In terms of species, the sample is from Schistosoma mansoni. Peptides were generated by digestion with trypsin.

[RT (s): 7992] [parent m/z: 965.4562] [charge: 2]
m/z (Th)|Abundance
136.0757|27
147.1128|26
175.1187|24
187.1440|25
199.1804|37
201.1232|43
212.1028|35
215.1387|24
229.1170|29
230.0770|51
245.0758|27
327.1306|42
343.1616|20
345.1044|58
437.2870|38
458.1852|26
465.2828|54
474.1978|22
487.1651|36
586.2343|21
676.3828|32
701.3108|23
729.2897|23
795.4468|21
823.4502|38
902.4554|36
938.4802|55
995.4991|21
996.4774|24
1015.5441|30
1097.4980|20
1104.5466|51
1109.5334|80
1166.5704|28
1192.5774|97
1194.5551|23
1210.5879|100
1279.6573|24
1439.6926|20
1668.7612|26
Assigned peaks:
147.1128  y1
902.4554  y8
1015.5441  y9
Plausible peptides:
  SVPNDSEWIDAVQNVEK - tentative
Precursor neutral mass: 1928.898 Da